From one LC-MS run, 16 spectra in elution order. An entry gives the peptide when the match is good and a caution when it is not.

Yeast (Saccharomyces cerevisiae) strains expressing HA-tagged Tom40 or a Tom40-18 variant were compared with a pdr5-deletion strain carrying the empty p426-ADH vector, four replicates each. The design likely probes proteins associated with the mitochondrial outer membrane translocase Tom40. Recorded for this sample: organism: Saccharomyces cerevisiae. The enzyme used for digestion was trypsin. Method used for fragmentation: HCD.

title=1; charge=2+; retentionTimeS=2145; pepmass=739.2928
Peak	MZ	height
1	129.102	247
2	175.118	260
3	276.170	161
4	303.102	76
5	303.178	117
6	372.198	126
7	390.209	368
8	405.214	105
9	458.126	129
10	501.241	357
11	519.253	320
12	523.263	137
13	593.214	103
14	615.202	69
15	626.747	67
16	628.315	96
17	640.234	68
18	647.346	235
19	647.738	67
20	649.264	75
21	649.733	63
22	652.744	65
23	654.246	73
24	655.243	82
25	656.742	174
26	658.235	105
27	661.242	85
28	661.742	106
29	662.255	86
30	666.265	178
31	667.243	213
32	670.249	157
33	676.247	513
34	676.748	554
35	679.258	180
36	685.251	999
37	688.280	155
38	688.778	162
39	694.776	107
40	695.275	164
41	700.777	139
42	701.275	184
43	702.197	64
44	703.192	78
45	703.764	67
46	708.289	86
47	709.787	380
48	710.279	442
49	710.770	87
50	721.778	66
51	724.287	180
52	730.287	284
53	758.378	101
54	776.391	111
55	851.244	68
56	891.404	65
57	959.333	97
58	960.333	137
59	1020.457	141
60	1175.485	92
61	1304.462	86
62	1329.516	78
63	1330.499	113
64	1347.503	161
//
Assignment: FKEEDEKESQR with an iron(III) ion in place of three protons (+52.911 Da) (unlocalised)
Estimated confidence: 90%
What each peak is:
175.118,y_1
276.170,b_2
303.178,y_2
372.198,y_3-H2O
390.209,y_3
458.126,b_3
501.241,y_4-H2O
519.253,y_4
647.346,y_5
656.742,y_10-H2O^2
702.197,b_5
730.287,precursor-H2O^2
758.378,y_6-H2O
776.391,y_6
891.404,y_7
959.333,b_7
1020.457,y_8
1330.499,y_10

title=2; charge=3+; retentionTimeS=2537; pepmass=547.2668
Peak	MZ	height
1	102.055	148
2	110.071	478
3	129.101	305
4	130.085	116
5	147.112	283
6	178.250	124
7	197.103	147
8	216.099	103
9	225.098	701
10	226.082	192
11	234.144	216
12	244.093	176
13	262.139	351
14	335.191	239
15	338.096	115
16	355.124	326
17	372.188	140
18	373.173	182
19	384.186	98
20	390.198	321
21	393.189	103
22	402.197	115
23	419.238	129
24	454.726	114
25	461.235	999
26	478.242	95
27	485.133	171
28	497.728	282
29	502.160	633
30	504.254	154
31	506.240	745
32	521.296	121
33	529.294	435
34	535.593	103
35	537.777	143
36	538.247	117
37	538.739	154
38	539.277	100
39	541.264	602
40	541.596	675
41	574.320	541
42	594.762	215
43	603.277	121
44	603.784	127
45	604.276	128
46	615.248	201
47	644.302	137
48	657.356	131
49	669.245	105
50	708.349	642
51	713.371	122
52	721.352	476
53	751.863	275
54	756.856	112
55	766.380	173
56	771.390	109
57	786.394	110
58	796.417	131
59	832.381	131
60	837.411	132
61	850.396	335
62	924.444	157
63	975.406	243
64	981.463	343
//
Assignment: HSPISHGSAC[+71.0371]ASVTSK
Estimated confidence: 90%
What each peak is:
110.071,immonium H
129.101,y_1-H2O
130.085,y_1-NH3
147.112,y_1
197.103,a_2
216.099,internal-GSA
225.098,b_2
234.144,y_2
335.191,y_3
393.189,b_8-H2O^2
402.197,b_8^2
504.254,b_5-H2O
521.296,y_5
541.264,precursor-H2O^3
541.596,precursor-NH3^3
574.320,y_6-H2O
594.762,b_12-H2O^2
603.277,y_12^2
603.784,y_12^2 iso1
644.302,b_13-H2O^2
708.349,y_14^2
751.863,y_15^2
766.380,y_7
837.411,y_8
924.444,y_9
981.463,y_10

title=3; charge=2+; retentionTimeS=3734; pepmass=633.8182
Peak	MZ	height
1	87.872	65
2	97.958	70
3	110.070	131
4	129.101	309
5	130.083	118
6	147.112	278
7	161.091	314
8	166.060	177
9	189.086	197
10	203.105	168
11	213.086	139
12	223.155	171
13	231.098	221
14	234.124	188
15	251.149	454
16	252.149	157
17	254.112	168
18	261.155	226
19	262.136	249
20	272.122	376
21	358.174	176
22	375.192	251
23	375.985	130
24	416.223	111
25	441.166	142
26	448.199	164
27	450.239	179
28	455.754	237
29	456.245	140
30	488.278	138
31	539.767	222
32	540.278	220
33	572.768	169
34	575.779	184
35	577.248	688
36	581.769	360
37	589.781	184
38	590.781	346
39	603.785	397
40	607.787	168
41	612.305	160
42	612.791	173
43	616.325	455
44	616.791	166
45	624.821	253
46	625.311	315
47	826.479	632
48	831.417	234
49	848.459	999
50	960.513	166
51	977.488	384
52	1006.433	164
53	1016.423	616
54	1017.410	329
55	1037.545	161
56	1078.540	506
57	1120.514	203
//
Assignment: STTEPIQLNNK plus a sodium ion in place of a proton (+21.982 Da), site not determined
Estimated confidence: 90%
What each peak is:
129.101,y_1-H2O
130.083,y_1-NH3
147.112,y_1
161.091,a_2
189.086,b_2
261.155,y_2
262.136,a_3
272.122,b_3-H2O
358.174,y_3-NH3
375.192,y_3
441.166,b_4
488.278,y_4
539.767,y_9^2
616.325,y_5
624.821,precursor-H2O^2
625.311,precursor-NH3^2
826.479,y_7
977.488,y_8
1078.540,y_9
1120.514,b_10

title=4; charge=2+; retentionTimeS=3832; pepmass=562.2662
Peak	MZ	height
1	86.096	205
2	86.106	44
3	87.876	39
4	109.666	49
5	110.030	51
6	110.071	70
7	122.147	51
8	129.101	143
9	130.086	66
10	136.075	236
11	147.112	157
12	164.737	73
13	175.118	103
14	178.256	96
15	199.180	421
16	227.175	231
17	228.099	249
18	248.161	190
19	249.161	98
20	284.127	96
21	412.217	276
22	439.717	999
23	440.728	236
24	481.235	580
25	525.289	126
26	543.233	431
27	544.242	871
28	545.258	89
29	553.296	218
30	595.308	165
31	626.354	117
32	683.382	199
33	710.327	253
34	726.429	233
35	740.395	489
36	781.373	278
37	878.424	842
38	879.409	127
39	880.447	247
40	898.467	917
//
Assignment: GSTPADAFETK
Estimated confidence: 99%
Precursor error: -1.3 ppm | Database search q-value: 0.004 | Residues whose order the peaks leave open: G1-T3, A5-D6, A7-E9
What each peak is:
129.101,y_1-H2O
130.086,y_1-NH3
147.112,y_1
228.099,b_3-H2O
248.161,y_2
439.717,y_8^2
481.235,y_9-H2O^2
595.308,y_5
781.373,y_7
878.424,y_8

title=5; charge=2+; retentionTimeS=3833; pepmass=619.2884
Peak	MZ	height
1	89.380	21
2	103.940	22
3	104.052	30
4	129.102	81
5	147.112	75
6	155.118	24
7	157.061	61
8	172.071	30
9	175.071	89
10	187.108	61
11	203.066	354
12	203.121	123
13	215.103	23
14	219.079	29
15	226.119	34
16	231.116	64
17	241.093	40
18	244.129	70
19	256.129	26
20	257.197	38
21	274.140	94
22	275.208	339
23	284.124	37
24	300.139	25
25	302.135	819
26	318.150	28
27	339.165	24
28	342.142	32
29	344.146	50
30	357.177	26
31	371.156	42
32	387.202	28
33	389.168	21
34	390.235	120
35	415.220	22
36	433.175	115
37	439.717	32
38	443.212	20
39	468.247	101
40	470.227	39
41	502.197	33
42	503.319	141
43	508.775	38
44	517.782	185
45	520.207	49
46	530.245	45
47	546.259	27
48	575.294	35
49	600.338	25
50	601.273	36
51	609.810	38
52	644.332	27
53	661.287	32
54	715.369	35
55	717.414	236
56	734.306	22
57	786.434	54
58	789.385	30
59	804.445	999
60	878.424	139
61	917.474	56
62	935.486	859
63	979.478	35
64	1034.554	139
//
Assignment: NGSTPADAFETK
Estimated confidence: 60%
What each peak is:
129.102,y_1-H2O
147.112,y_1
172.071,b_2
241.093,b_3-H2O
342.142,b_4-H2O
439.717,y_8^2
878.424,y_8
979.478,y_9

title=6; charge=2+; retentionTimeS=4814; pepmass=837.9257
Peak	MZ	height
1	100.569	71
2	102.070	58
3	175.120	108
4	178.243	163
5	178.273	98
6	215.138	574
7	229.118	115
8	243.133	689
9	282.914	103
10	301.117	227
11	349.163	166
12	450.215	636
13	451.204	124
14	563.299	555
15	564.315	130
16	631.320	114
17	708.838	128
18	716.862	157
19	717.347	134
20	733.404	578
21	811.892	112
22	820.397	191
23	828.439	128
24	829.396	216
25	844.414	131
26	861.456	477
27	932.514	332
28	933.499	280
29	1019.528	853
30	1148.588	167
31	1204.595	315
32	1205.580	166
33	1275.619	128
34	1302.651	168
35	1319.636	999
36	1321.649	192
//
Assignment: ELLN[+0.9840]GQSAQGIITC[+71.0371]R
Estimated confidence: 70%
Lower-ranked matches: ELLNGQ[+0.9840]SAQGIITC[+71.0371]R, 15%
What each peak is (first sequence):
175.120,y_1
215.138,a_2
229.118,internal-LN[+0.9840]
243.133,b_2
349.163,y_2
450.215,y_3
563.299,y_4
716.862,y_13^2
733.404,y_6
861.456,y_7
932.514,y_8
1019.528,y_9
1204.595,y_11
1319.636,y_12

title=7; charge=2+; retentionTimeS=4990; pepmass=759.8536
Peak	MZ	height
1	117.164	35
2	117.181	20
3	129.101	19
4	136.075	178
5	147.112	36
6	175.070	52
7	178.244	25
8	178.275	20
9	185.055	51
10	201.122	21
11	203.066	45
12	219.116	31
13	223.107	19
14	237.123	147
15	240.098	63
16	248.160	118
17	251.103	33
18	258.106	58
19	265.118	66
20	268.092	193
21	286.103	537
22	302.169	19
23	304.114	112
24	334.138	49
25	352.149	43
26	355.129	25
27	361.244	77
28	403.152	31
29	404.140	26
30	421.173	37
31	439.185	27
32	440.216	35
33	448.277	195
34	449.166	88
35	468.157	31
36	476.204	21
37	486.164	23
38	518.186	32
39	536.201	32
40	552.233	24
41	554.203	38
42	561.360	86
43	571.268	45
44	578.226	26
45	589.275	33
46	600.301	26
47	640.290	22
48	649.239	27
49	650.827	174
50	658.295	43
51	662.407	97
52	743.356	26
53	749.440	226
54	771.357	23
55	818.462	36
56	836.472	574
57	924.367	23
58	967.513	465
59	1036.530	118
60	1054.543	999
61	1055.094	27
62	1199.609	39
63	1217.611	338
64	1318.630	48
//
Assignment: no peptide assigned

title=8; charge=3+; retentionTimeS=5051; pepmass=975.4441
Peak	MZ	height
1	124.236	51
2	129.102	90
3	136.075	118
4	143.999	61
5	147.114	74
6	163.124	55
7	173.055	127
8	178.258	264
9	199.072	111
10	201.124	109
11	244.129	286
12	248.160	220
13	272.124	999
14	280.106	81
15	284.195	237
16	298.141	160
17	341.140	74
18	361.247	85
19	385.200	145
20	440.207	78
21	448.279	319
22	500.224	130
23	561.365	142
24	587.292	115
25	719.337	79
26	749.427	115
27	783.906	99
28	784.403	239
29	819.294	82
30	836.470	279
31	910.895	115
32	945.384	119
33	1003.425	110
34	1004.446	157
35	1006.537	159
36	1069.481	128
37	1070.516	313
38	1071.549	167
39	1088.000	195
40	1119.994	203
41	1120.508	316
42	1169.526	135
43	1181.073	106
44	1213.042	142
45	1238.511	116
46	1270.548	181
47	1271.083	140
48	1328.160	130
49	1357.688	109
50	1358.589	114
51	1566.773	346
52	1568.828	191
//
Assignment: DGVLDSVTDQDSKDS[Formyl]TYSM[Oxidation]SSTLSLTK
Estimated confidence: 25%
Lower-ranked matches: DGVLDSVTDQDSKDSTYS[Formyl]M[Oxidation]SSTLSLTK, 25%; DGVLDSVTDQDS[Formyl]KDSTYSM[Oxidation]SSTLSLTK, 25%; DGVLDSVTDQDSKDST[Formyl]YSM[Oxidation]SSTLSLTK, 10%
What each peak is (first sequence):
129.102,y_1-H2O
136.075,immonium Y
147.114,y_1
173.055,b_2
201.124,internal-VT
244.129,a_3
248.160,y_2
272.124,b_3
361.247,y_3
448.279,y_4
561.365,y_5
749.427,y_7
836.470,y_8
1006.537,y_10-CH4SO
1069.481,y_19^2
1088.000,y_20-CH4SO^2
1119.994,y_20^2
1169.526,y_21^2
1213.042,y_22^2
1270.548,y_23^2

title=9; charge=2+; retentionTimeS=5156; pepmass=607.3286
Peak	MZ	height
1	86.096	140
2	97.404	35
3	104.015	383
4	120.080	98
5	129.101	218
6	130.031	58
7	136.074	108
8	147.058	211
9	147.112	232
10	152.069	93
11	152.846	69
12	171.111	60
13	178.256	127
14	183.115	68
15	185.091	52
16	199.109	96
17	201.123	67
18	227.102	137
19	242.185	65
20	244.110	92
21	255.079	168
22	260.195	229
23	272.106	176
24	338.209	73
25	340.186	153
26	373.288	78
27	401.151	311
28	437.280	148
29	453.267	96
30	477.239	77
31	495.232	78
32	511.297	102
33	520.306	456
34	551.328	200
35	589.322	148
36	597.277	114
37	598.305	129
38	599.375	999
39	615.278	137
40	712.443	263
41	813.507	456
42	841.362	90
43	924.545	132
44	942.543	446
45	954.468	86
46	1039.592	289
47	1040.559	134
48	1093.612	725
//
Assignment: C[+71.0371]PETIPEILK
Estimated confidence: 90%
What each peak is:
86.096,immonium L/I
129.101,y_1-H2O
147.058,a_1
147.112,y_1
199.109,internal-PE-CO
227.102,internal-PE
242.185,y_2-H2O
244.110,a_2
260.195,y_2
272.106,b_2
340.186,internal-IPE
373.288,y_3
401.151,b_3
453.267,internal-IPEI
511.297,y_9-H2O^2
520.306,y_9^2
597.277,b_5-H2O
599.375,y_5
615.278,b_5
813.507,y_7
841.362,b_7
924.545,y_8-H2O
942.543,y_8
954.468,b_8
1039.592,y_9

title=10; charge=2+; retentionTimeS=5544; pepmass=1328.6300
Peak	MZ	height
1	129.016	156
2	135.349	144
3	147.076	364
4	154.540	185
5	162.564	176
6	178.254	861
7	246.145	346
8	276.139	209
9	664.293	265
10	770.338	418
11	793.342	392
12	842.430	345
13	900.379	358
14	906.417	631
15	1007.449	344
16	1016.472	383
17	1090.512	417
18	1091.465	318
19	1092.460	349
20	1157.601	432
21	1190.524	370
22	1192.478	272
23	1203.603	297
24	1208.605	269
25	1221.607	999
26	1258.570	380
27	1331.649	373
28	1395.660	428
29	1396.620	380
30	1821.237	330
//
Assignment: M[+15.9949]KSDSVEITTIC[+71.0371]PDVENSQFVVQ
Estimated confidence: 90%
What each peak is:
147.076,y_1
246.145,y_2
276.139,b_2
664.293,b_6
793.342,b_7
842.430,b_8-CH4SO
906.417,b_8
1090.512,b_10-H2O
1157.601,b_11-CH4SO
1203.603,b_11-H2O
1221.607,b_11
1331.649,b_12-CH4SO
1395.660,b_12

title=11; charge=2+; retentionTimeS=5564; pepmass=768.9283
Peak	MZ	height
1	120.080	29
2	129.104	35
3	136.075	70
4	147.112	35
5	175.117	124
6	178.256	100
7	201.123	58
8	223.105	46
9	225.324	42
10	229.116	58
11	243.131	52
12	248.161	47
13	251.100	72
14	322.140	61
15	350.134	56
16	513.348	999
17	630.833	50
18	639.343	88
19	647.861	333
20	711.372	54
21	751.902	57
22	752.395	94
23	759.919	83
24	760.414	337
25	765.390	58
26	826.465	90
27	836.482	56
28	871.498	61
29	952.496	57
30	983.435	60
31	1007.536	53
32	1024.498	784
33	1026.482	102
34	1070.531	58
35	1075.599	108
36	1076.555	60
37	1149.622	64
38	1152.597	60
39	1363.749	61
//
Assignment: IEQPSRPTDKPLR
Estimated confidence: 85%
Precursor error: +0.0 ppm | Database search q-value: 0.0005 | Residues whose order the peaks leave open: I1-E2, Q3-R6, P7-D9, P11-L12
What each peak is:
175.117,y_1
243.131,b_2
513.348,y_4
639.343,y_11-NH3^2
647.861,y_11^2
711.372,b_6
759.919,precursor-H2O^2
760.414,precursor-NH3^2
826.465,y_7
1024.498,b_9
1149.622,y_10-NH3
1152.597,b_10

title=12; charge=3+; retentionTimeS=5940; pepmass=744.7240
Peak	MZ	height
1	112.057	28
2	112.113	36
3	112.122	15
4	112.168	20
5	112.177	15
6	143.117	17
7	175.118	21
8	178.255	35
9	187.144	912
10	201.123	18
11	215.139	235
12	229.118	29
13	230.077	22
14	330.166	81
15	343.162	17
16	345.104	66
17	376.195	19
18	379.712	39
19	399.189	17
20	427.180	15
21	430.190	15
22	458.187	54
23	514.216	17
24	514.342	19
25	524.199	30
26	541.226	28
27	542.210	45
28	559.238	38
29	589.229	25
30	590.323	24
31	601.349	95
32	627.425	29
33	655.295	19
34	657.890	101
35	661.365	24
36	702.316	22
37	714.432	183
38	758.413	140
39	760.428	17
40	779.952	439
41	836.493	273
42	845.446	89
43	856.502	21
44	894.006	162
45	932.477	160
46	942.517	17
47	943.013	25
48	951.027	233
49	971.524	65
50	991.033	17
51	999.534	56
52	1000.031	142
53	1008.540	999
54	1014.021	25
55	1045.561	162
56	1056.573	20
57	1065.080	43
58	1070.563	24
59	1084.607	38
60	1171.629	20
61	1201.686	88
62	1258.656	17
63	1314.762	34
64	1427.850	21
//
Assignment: DLSRM[Oxidation]TIVLQGQDGVVEQAR picked at isotope +1
Estimated confidence: 30%
What each peak is:
175.118,y_1
201.123,a_2
229.118,b_2
379.712,y_7^2
702.316,b_6-H2O
758.413,y_7
932.477,b_8
1045.561,b_9

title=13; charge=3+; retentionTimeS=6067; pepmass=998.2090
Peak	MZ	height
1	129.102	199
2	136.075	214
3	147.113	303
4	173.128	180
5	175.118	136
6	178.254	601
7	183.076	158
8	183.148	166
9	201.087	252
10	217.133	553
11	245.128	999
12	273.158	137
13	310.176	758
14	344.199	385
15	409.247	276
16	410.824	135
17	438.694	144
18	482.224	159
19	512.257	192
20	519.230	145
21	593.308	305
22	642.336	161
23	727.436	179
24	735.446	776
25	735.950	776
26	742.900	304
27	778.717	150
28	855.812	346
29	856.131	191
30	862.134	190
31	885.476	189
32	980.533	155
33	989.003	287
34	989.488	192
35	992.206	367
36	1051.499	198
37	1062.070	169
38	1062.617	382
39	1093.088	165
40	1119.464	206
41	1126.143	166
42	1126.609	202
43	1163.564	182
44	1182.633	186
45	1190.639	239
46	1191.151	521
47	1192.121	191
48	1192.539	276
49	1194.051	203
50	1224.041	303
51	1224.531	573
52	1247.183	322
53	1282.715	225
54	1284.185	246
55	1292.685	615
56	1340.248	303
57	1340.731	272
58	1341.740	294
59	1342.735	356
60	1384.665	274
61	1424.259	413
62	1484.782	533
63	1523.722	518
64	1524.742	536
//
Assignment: EAIDAIEQPSRPTDKPLRLPLQDVYK
Estimated confidence: 90%
Precursor error: +0.7 ppm | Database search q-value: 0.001 | Residues whose order the peaks leave open: E1-A2, Q8-D14, K15-D23
What each peak is:
129.102,y_1-H2O
136.075,immonium Y
147.113,y_1
183.076,b_2-H2O
201.087,b_2
310.176,y_2
409.247,y_3
482.224,b_5-H2O
735.446,y_12^2
735.950,y_12^2 iso1
992.206,precursor-H2O^3
1126.143,y_19^2
1190.639,y_20^2
1247.183,y_21^2
1282.715,y_22^2
1284.185,b_23-NH3^2
1292.685,b_23^2
1340.248,y_23^2
1523.722,b_14

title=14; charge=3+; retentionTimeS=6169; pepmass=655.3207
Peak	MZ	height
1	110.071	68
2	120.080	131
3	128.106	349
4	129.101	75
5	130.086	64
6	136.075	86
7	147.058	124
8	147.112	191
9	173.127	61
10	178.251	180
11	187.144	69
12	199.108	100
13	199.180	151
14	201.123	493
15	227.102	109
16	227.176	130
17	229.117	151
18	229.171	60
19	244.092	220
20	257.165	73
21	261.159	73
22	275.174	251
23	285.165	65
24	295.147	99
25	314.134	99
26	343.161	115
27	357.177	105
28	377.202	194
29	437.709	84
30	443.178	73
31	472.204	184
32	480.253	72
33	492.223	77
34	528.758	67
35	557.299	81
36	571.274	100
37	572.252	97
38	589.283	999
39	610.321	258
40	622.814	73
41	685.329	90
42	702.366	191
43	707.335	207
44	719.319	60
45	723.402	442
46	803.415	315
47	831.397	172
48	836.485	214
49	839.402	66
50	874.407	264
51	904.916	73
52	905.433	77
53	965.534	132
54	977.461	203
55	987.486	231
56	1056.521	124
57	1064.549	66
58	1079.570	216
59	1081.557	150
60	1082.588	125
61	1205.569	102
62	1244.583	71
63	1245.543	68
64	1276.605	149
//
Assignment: [+42.0106]-LFTFHADIC[+71.0371]TLPDTEK
Estimated confidence: 35%
What each peak is:
110.071,immonium H
120.080,immonium F
128.106,a_1
129.101,y_1-H2O
130.086,y_1-NH3
147.112,y_1
201.123,internal-DI-CO
229.117,internal-DI
275.174,a_2
295.147,y_5^2
314.134,internal-PDT
377.202,y_3
437.709,b_7^2
443.178,internal-PDTE
492.223,y_4
571.274,y_5-H2O
572.252,y_5-NH3
589.283,y_5
685.329,y_6-NH3
702.366,y_6
707.335,y_12^2
803.415,y_7
831.397,y_14^2
874.407,b_7
904.916,y_15^2
977.461,y_8
987.486,b_8
1205.569,y_10
1244.583,b_10-H2O
1276.605,y_11

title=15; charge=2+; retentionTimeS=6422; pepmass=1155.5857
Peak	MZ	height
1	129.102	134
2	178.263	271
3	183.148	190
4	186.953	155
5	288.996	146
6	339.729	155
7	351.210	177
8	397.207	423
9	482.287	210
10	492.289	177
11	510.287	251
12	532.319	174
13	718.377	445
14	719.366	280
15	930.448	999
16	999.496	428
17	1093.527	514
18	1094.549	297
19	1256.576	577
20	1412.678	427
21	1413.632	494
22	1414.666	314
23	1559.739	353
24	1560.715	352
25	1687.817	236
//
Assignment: GPIELLQFGVYYPN[Deamidated]GESNALK
Estimated confidence: 98%
Precursor error: -0.5 ppm | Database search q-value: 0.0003 | Residues whose order the peaks leave open: G1-E4, G9-V10, P13-N14, G15-E16, S17-K21
What each peak is:
129.102,y_1-H2O
397.207,b_4
492.289,b_5-H2O
510.287,b_5
532.319,y_5
718.377,y_7
930.448,y_9
1093.527,y_10
1256.576,y_11
1412.678,y_13
1559.739,y_14
1687.817,y_15

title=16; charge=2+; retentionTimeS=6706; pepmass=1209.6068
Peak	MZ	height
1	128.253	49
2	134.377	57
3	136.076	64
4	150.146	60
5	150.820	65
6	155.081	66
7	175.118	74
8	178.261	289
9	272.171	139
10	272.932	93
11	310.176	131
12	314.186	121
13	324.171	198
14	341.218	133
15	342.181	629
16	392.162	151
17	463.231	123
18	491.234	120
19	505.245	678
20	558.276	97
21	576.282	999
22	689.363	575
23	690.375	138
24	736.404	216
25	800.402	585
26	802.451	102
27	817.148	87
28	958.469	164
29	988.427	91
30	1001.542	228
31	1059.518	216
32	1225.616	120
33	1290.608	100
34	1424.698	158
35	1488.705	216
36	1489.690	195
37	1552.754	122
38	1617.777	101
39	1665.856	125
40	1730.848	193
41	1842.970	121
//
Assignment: [Acetyl]-LWYAILQAQTETGTPFM[Oxidation]VYK
Estimated confidence: 90%
Precursor error: +0.5 ppm | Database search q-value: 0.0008 | Residues whose order the peaks leave open: L1-W2, Q9-E11, G13-T14, P15-V18, Y19-K20
What each peak is:
136.076,immonium Y
310.176,y_2
314.186,a_2
324.171,b_2-H2O
342.181,b_2
392.162,internal-PFM[Oxidation]
491.234,internal-PFM[Oxidation]V
505.245,b_3
558.276,b_4-H2O
576.282,b_4
689.363,b_5
736.404,y_6-CH4SO
800.402,y_6
802.451,b_6
958.469,y_8
1001.542,b_8
1059.518,y_9
1225.616,y_11-CH4SO
1424.698,y_13-CH4SO
1488.705,y_13
1552.754,y_14-CH4SO
1665.856,y_15-CH4SO